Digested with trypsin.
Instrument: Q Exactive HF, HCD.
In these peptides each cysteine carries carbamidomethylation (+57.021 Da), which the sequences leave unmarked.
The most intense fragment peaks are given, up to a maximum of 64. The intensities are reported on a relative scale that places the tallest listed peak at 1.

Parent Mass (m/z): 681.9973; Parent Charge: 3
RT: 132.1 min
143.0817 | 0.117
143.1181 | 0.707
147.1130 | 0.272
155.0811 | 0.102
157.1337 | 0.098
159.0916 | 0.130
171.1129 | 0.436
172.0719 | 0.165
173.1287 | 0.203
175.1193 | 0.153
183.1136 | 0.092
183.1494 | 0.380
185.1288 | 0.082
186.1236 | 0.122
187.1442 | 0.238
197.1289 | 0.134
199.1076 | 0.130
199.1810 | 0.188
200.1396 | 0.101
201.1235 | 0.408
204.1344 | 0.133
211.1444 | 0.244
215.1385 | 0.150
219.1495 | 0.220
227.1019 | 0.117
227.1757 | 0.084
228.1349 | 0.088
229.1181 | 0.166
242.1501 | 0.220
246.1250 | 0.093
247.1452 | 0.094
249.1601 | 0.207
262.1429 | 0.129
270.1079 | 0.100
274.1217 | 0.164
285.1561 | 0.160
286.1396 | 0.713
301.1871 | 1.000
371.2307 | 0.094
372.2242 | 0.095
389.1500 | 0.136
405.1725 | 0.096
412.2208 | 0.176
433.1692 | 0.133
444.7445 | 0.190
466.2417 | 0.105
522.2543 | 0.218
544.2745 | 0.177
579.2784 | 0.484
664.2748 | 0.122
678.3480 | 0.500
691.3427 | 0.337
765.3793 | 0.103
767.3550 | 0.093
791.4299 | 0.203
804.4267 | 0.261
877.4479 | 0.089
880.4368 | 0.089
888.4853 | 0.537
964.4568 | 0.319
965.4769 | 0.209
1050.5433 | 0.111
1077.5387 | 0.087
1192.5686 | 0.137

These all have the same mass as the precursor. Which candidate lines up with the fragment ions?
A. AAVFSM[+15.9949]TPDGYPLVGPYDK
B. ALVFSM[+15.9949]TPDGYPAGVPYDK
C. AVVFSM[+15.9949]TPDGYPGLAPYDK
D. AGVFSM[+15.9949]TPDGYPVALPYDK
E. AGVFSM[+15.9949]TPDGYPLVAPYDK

Option A, AAVFSM[+15.9949]TPDGYPLVGPYDK. Matches (b and y ions) = 10 for A, 5 for B, 5 for C, 4 for D and 4 for E.

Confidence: 99%
Ions assigned: y1 147.1130 | y2 262.1429 | y4 522.2543 | y5 579.2784 | y6 678.3480 | y7 791.4299 | y8 888.4853 | y8^2 444.7445 | b2 143.0817 | b3 242.1501 | int. PDG 270.1079 | int. PDGY 433.1692